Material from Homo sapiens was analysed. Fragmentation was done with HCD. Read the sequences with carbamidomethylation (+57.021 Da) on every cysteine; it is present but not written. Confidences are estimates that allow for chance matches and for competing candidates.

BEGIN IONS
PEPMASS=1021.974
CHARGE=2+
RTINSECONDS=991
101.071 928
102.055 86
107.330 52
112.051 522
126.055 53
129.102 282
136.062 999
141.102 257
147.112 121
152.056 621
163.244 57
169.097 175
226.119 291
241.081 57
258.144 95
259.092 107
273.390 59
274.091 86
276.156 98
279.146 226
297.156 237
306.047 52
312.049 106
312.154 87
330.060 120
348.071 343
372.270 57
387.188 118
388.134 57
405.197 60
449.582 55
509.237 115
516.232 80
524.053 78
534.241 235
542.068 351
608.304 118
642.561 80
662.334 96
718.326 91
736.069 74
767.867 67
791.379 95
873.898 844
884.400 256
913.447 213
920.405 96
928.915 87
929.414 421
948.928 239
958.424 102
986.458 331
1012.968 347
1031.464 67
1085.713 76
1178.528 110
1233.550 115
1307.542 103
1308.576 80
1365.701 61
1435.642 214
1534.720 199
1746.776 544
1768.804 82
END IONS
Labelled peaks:
m/z 147.112: y1
m/z 276.156: y2
m/z 405.197: y3
m/z 534.241: y4
m/z 662.334: y5
m/z 791.379: y6
m/z 1307.542: y10
m/z 1435.642: y11
m/z 718.326: y11²⁺
m/z 1534.720: y12
m/z 767.867: y12²⁺
m/z 1746.776: y14
m/z 873.898: y14²⁺
m/z 986.458: y16²⁺
m/z 169.097: b2
m/z 297.156: b3
m/z 509.237: b5
m/z 608.304: b6
m/z 884.400: b15²⁺
m/z 948.928: b16²⁺
m/z 129.102: y1-H2O
m/z 258.144: y2-H2O
m/z 387.188: y3-H2O
m/z 516.232: y4-H2O
m/z 1031.464: y8-H2O
m/z 928.915: y15-H2O²⁺
m/z 929.414: y15-NH3²⁺
m/z 279.146: b3-H2O
m/z 141.102: a2
m/z 1012.968: prec-H2O²⁺
m/z 226.119: int(PQ)
m/z 241.081: int(EE-H2O)
m/z 259.092: int(EE)
m/z 312.154: int(PDV)
m/z 388.134: int(EEE)
m/z 101.071: Q immonium
m/z 102.055: E immonium
Match: APQPDVKEEEEEKEEEK
Estimated confidence: 0.99
Calculated mass: 2041.9328 Da
Matched intensity: 63%
Protein's organism: Homo sapiens
Measured neutral mass: 2041.933 Da